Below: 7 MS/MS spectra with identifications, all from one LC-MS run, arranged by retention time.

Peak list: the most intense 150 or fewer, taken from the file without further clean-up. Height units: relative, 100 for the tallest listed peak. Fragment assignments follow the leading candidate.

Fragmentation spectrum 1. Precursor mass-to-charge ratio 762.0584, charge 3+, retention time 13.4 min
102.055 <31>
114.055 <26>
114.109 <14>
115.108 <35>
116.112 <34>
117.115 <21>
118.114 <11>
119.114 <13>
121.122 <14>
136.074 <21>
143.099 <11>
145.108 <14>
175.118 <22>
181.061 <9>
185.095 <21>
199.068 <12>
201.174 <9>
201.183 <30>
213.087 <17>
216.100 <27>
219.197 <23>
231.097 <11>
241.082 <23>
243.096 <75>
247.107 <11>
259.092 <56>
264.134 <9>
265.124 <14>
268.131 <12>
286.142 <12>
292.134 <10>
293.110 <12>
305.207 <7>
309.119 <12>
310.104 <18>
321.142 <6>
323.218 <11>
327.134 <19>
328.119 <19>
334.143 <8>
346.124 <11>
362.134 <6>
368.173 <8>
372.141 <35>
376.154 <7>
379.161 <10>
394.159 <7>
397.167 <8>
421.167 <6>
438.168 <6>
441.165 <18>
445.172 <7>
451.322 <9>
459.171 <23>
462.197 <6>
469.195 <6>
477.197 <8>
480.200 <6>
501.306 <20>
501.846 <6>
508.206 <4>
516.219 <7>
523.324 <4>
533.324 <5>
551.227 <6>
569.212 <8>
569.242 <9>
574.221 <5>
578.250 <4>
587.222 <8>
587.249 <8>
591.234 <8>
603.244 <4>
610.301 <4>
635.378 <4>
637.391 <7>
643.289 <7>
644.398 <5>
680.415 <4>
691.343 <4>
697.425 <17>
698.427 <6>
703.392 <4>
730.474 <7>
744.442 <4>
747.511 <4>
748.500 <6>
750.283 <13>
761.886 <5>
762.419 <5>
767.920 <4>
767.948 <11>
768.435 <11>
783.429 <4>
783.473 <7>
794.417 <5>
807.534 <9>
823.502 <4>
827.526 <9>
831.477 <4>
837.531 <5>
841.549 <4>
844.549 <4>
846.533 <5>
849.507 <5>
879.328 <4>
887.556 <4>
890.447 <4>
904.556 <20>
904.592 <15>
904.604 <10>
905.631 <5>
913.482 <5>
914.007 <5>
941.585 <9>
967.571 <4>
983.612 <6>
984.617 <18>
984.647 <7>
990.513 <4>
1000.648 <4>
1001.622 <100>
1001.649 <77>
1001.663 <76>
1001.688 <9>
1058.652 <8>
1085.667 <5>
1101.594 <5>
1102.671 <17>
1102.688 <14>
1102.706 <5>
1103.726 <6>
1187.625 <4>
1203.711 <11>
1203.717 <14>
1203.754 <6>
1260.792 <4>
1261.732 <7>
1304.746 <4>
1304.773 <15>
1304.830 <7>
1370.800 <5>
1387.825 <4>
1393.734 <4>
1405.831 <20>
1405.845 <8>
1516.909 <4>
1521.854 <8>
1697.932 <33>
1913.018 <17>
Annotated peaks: 175.118 = y1+; 807.534 = y4+; 904.592 = y5+; 1001.649 = y6+; 1102.688 = y7+; 1203.754 = y8+; 1304.773 = y9+; 1405.831 = y10+; 767.948 = y11++; 1697.932 = y12+; 913.482 = y13++; 1913.018 = y14+; 243.096 = b2+; 372.141 = b3+; 459.171 = b4+; 587.222 = b5+; 750.283 = b6+; 879.328 = b7+; 887.556 = y5-NH3+; 983.612 = y6-H2O+; 984.617 = y6-NH3+; 1085.667 = y7-NH3+; 1387.825 = y10-H2O+; 441.165 = b4-H2O+; 569.212 = b5-H2O+; 346.124 = EES internal; 379.161 = SQY internal; 394.159 = YET internal; 508.206 = ESQY internal; 730.474 = PSLK[iTRAQ8plex] internal; 827.526 = PPSLK[iTRAQ8plex] internal; 102.055 = imm. E; 136.074 = imm. Y; 114.109 = reporter ion; 115.108 = reporter ion; 116.112 = reporter ion; 117.115 = reporter ion; 118.114 = reporter ion; 119.114 = reporter ion; 121.122 = reporter ion
Proposed peptide: [Acetyl]-AEESQYETTTTPPSLK[iTRAQ8plex]R
Certainty: firm
Theoretical neutral mass: 2283.1537 Da; Observed mass: 2283.153 Da; Residues the ladder does not order: A1-E2, S14-K16

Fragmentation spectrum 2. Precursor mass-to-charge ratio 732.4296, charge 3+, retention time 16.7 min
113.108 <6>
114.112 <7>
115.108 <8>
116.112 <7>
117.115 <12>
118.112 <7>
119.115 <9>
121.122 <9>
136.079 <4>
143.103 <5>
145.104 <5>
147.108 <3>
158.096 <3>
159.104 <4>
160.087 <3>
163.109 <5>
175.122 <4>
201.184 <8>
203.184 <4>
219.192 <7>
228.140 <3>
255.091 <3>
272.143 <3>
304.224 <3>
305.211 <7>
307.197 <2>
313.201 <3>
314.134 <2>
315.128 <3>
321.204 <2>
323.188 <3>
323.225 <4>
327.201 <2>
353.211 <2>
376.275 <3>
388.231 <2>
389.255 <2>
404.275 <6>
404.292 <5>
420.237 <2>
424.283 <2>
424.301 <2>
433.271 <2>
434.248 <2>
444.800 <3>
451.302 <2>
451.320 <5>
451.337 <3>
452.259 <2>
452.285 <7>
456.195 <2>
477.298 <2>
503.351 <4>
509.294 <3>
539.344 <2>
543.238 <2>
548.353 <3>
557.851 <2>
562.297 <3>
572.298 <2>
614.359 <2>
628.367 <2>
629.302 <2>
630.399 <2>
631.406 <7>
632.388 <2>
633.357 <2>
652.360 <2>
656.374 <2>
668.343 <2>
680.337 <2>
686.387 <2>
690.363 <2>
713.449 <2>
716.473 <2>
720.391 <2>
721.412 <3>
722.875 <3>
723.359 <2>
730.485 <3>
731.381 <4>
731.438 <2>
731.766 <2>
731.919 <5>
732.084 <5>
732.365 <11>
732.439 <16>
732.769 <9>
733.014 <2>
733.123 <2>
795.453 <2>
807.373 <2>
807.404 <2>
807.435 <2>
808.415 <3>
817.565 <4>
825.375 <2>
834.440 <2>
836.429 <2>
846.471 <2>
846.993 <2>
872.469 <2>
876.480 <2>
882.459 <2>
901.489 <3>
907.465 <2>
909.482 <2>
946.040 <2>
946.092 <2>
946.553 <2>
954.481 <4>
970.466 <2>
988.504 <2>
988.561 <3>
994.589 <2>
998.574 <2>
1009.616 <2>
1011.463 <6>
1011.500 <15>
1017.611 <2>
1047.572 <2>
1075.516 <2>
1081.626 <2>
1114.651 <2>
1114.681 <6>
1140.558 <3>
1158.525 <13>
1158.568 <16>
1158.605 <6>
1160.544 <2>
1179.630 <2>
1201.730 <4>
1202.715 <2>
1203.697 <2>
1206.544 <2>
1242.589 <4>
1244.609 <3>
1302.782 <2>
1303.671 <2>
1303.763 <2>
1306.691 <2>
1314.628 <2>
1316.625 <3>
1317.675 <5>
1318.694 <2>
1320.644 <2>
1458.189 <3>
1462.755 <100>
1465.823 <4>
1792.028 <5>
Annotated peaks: 175.122 = y1+; 817.565 = y4+; 444.800 = y5++; 1114.681 = y7+; 557.851 = y7++; 1201.730 = y8+; 1302.782 = y9+; 1465.823 = y10+; 846.993 = y12++; 1792.028 = y13+; 404.275 = b1+; 503.351 = b2+; 631.406 = b3+; 730.485 = b4+; 994.589 = b6+; 1081.626 = b7+; 158.096 = y1-NH3+; 713.449 = b4-NH3+; 732.439 = prec+++; 113.108 = reporter ion; 114.112 = reporter ion; 115.108 = reporter ion; 116.112 = reporter ion; 117.115 = reporter ion; 118.112 = reporter ion; 119.115 = reporter ion; 121.122 = reporter ion; 732.769 = prec+++ isotope
Proposed peptide: [iTRAQ8plex]-VVQVYTSPEAPLK[iTRAQ8plex]R
Certainty: good
Theoretical neutral mass: 2194.2935 Da; Observed mass: 2194.267 Da; Residues the ladder does not order: P8-E9, P11-K13

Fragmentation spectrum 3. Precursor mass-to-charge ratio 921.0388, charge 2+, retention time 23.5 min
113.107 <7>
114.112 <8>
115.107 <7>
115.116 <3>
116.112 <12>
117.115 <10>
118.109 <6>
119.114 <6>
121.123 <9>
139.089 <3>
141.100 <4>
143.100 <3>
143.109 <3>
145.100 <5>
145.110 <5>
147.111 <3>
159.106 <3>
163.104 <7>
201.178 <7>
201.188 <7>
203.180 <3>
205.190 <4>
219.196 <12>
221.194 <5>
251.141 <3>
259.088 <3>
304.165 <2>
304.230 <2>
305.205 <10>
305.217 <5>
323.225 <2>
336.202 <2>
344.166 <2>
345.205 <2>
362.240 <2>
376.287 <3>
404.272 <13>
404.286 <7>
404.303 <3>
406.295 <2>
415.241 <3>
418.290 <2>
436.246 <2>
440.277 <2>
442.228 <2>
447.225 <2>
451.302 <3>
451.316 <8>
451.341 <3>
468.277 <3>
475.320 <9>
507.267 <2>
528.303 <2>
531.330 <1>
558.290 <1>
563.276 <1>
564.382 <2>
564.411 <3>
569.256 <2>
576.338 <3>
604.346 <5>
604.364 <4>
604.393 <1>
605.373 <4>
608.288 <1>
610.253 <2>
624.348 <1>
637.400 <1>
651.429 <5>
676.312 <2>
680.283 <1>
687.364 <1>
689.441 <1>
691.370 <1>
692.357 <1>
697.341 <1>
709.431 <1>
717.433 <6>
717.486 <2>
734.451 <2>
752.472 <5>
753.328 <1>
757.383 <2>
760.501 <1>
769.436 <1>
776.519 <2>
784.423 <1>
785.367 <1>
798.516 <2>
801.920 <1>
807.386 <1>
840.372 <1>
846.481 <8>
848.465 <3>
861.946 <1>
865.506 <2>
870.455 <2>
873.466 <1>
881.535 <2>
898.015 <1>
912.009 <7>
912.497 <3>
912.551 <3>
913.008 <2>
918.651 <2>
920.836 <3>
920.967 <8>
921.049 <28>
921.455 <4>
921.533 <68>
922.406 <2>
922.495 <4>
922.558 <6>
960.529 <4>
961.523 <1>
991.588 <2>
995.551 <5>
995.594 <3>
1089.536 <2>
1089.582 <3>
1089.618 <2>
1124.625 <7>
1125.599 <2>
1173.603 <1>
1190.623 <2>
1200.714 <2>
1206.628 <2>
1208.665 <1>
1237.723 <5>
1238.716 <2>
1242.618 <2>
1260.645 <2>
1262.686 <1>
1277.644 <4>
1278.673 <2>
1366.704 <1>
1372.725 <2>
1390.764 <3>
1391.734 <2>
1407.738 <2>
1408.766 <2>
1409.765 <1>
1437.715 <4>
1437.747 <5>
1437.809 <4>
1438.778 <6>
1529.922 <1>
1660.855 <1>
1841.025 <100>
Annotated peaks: 451.316 = y1+; 564.411 = y2+; 651.429 = y3+; 752.472 = y4+; 881.535 = y5+; 995.551 = y6+; 1124.625 = y7+; 1437.747 = y10+; 404.286 = b1+; 475.320 = b2+; 604.364 = b3+; 717.433 = b4+; 846.481 = b5+; 960.529 = b6+; 1089.582 = b7+; 1190.623 = b8+; 1277.644 = b9+; 1390.764 = b10+; 1173.603 = b8-NH3+; 1260.645 = b9-NH3+; 1372.725 = b10-H2O+; 376.287 = a1+; 912.009 = prec-H2O++; 912.497 = prec-NH3++; 113.107 = reporter ion; 114.112 = reporter ion; 115.107 = reporter ion; 115.116 = reporter ion; 116.112 = reporter ion; 117.115 = reporter ion; 118.109 = reporter ion; 119.114 = reporter ion; 121.123 = reporter ion
Proposed peptide: [iTRAQ8plex]-VAELENETSLK[iTRAQ8plex]
Certainty: firm
Theoretical neutral mass: 1840.0403 Da; Observed mass: 1840.063 Da; Residues the ladder does not order: none

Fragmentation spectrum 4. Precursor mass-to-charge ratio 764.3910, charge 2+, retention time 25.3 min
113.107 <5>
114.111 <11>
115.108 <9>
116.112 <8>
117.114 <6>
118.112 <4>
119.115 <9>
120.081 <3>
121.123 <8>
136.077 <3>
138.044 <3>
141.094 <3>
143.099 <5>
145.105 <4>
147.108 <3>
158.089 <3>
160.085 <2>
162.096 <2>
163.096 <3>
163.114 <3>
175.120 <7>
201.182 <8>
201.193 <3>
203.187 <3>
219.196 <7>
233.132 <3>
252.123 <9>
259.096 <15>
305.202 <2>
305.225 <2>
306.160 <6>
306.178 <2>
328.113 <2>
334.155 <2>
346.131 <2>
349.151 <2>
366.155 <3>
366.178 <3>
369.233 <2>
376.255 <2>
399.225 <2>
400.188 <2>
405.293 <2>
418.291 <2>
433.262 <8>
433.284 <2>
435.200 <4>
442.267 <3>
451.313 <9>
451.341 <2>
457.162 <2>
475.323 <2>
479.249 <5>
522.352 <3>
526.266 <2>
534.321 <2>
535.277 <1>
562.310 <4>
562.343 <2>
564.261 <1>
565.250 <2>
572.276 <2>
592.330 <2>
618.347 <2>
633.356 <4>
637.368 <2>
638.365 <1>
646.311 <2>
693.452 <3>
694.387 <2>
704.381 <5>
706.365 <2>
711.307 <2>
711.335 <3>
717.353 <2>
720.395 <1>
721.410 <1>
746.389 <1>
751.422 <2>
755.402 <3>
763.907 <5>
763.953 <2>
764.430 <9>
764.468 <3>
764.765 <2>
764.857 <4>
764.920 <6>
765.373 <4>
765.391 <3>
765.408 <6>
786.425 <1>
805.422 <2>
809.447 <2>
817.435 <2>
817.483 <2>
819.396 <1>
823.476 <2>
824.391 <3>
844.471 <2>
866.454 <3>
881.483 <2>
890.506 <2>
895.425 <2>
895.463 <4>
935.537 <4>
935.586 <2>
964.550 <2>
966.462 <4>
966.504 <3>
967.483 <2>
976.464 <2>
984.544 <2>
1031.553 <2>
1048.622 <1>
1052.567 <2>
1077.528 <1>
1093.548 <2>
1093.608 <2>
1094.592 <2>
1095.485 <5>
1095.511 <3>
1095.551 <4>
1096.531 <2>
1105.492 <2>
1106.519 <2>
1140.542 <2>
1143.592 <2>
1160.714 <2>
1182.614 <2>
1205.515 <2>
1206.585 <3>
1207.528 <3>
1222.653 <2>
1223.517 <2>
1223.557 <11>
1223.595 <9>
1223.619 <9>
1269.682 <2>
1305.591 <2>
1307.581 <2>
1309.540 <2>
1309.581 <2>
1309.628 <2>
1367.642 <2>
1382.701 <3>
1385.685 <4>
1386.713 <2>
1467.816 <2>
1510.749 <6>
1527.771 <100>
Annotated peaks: 175.120 = y1+; 306.160 = y2+; 435.200 = y3+; 711.307 = y5+; 824.391 = y6+; 895.425 = y7+; 966.462 = y8+; 1095.511 = y9+; 433.262 = b1+; 562.310 = b2+; 633.356 = b3+; 704.381 = b4+; 817.483 = b5+; 964.550 = b6+; 158.089 = y1-NH3+; 534.321 = a2+; 755.402 = prec-H2O++; 1527.771 = prec+; 113.107 = reporter ion; 114.111 = reporter ion; 115.108 = reporter ion; 116.112 = reporter ion; 117.114 = reporter ion; 118.112 = reporter ion; 119.115 = reporter ion; 121.123 = reporter ion
Proposed peptide: [iTRAQ8plex]-QEAALFEEMR
Certainty: good
Theoretical neutral mass: 1526.7706 Da; Observed mass: 1526.767 Da; Residues the ladder does not order: none

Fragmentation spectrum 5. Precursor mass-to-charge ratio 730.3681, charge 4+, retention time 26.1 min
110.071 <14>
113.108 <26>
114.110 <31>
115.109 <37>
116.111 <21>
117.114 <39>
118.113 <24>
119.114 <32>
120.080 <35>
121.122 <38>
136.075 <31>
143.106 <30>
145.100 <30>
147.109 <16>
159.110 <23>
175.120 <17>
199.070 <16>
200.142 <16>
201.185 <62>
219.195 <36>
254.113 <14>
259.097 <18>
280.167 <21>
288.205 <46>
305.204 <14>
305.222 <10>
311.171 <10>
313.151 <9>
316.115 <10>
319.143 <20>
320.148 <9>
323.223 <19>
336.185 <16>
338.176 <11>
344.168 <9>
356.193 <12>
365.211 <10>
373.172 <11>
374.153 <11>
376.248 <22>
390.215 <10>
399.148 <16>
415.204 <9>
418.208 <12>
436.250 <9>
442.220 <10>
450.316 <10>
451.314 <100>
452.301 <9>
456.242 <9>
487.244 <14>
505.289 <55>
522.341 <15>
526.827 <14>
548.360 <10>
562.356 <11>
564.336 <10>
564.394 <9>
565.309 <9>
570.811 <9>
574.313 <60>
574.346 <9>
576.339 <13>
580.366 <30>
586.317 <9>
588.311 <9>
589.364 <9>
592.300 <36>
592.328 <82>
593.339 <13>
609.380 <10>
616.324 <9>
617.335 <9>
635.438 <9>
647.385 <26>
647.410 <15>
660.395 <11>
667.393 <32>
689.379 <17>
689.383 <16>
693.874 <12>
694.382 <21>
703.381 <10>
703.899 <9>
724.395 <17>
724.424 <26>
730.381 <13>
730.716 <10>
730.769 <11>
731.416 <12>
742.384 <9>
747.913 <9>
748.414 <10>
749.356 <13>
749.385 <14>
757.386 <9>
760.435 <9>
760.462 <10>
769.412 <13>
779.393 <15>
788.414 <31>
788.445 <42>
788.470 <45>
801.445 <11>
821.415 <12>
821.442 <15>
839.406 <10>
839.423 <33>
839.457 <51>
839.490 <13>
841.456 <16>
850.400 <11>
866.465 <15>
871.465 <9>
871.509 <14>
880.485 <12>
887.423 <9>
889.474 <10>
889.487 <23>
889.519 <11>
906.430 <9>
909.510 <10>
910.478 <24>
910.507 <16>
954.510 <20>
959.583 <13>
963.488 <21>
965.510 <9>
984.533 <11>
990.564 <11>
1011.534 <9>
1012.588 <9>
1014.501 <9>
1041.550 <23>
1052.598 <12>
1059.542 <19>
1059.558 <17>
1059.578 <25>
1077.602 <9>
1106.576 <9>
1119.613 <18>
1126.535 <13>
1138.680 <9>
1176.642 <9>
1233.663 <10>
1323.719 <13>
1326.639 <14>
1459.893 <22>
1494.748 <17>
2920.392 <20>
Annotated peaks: 451.314 = y1+; 580.366 = y2+; 667.393 = y3+; 724.424 = y4+; 909.510 = y6+; 376.248 = b1+; 505.289 = b2+; 592.328 = b3+; 689.379 = b4+; 788.445 = b5+; 889.487 = b6+; 1176.642 = b9+; 1233.663 = b10+; 1494.748 = b12+; 562.356 = y2-H2O+; 821.442 = y5-NH3+; 1106.576 = y19-H2O++; 574.313 = b3-H2O+; 871.465 = b6-H2O+; 1059.558 = b8-H2O+; 564.336 = a3+; 730.381 = prec++++; 316.115 = AED internal; 418.208 = VGNF internal; 113.108 = reporter ion; 114.110 = reporter ion; 115.109 = reporter ion; 116.111 = reporter ion; 117.114 = reporter ion; 118.113 = reporter ion; 119.114 = reporter ion; 121.122 = reporter ion
Proposed peptide: [iTRAQ8plex]-AESPVTTSVGNFVAEDTANGSEK[iTRAQ8plex]
Certainty: firm
Theoretical neutral mass: 2917.4766 Da; Observed mass: 2917.443 Da; Residues the ladder does not order: T7-V9, N11-F12, V13-T17, A18-N19

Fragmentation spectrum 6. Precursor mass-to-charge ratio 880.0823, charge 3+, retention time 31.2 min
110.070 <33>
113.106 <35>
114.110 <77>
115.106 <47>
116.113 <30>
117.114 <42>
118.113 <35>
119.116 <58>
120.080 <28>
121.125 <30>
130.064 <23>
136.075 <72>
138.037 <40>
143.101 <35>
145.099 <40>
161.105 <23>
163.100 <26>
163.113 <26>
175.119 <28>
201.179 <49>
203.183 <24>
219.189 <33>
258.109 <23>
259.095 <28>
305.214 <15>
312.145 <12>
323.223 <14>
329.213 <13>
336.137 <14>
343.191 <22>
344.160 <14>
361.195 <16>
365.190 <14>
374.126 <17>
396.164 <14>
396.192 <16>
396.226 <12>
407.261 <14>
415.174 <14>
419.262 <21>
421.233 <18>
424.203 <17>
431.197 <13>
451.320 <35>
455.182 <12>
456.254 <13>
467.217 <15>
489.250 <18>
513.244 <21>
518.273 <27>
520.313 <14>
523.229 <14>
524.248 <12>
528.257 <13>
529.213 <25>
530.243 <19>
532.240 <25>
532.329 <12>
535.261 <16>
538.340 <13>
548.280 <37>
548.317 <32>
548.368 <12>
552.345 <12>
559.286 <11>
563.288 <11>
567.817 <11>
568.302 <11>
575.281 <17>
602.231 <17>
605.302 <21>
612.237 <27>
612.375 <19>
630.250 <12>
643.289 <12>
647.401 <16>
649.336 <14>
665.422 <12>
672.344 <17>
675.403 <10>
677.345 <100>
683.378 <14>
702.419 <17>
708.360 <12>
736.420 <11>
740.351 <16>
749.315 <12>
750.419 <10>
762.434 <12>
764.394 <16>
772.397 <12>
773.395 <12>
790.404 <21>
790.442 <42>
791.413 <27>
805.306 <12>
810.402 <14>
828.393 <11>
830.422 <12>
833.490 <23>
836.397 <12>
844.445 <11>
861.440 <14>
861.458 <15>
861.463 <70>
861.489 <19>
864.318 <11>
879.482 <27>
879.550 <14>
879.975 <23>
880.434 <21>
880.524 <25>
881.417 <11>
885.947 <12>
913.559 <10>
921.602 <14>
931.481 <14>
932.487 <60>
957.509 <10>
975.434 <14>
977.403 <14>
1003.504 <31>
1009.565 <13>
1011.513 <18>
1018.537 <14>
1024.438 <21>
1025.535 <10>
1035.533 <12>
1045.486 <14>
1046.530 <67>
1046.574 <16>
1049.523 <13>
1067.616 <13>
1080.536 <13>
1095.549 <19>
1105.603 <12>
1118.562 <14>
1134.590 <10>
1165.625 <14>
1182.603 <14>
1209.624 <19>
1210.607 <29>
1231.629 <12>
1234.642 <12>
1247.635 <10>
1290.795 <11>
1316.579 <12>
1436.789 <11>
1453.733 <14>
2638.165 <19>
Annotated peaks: 602.231 = y9++; 419.262 = b1+; 677.345 = b3+; 790.442 = b4+; 861.463 = b5+; 932.487 = b6+; 1046.530 = b7+; 1209.624 = b8+; 844.445 = b12++; 258.109 = y2-H2O+; 259.095 = y2-NH3+; 374.126 = y3-NH3+; 520.313 = a2+; 649.336 = a3+; 762.434 = a4+; 110.070 = imm. H; 136.075 = imm. Y; 305.214 = intact tag; 113.106 = reporter ion; 114.110 = reporter ion; 115.106 = reporter ion; 116.113 = reporter ion; 117.114 = reporter ion; 118.113 = reporter ion; 119.116 = reporter ion
Proposed peptide: [iTRAQ8plex]-NEELAANYLLDHM[Oxidation]HEFDEQ
Certainty: good
Theoretical neutral mass: 2637.1960 Da; Observed mass: 2637.225 Da; Residues the ladder does not order: D11-H12, M13-Q19

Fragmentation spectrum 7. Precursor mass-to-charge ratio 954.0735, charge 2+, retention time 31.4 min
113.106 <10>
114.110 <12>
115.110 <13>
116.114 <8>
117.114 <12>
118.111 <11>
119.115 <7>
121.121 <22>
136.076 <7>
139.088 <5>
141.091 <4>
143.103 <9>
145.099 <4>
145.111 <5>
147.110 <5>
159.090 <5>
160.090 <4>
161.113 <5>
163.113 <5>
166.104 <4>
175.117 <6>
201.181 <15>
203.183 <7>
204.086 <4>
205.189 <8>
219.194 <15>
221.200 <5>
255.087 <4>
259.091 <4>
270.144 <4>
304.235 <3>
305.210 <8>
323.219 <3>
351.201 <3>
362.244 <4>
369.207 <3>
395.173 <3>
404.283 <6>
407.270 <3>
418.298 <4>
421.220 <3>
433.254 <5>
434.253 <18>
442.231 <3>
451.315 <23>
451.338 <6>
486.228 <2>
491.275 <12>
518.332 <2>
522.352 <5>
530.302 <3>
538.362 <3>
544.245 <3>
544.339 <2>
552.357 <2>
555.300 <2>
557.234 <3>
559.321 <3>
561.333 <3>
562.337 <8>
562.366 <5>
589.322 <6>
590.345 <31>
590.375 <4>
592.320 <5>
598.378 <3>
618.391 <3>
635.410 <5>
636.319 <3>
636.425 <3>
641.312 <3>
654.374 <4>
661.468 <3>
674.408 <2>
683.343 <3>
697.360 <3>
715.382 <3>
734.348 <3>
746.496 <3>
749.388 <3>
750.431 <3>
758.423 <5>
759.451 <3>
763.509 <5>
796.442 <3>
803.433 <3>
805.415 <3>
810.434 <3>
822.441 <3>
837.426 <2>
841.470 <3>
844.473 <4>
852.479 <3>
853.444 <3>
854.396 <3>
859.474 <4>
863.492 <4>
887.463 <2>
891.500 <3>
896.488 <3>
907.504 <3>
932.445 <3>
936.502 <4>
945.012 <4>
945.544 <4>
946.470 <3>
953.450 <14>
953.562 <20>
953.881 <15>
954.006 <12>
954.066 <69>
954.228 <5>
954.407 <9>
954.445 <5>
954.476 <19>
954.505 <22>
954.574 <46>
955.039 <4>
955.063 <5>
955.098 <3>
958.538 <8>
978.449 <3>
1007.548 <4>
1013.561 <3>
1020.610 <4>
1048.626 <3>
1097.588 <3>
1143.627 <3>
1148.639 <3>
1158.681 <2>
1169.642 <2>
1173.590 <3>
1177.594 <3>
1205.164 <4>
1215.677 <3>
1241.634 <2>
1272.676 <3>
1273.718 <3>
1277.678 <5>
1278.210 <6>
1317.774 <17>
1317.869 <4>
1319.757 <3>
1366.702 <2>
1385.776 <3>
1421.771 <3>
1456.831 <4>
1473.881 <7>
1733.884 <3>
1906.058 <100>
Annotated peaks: 451.315 = y1+; 522.352 = y2+; 763.509 = y4+; 1048.626 = y6+; 1317.774 = y9+; 1473.881 = y11+; 434.253 = b1+; 491.275 = b2+; 590.345 = b3+; 758.423 = b5+; 859.474 = b6+; 958.538 = b7+; 1272.676 = b9+; 1385.776 = b10+; 1456.831 = b11+; 841.470 = b6-H2O+; 562.337 = a3+; 945.544 = prec-NH3++; 270.144 = PAT internal; 683.343 = PATVWQ internal; 159.090 = imm. W; 305.210 = intact tag; 113.106 = reporter ion; 114.110 = reporter ion; 115.110 = reporter ion; 116.114 = reporter ion; 117.114 = reporter ion; 118.111 = reporter ion; 119.115 = reporter ion; 121.121 = reporter ion
Proposed peptide: [iTRAQ8plex]-EGVPATVWQLAK[iTRAQ8plex]
Certainty: firm
Theoretical neutral mass: 1906.1138 Da; Observed mass: 1906.132 Da; Residues the ladder does not order: P4-A5

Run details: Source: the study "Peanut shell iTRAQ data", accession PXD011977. The sample under study is from Arachis hypogaea. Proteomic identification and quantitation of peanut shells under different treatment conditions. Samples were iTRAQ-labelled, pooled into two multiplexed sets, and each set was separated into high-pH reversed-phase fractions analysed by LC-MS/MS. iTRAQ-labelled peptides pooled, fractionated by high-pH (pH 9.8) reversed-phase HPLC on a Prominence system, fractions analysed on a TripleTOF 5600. Recorded for this sample: run type: fraction series; material: shell; extract: high-pH reversed-phase peptide fraction; itraq channels: mixed treatment conditions. Digestion of the proteins employed trypsin. Acquisition was done on TripleTOF 5600.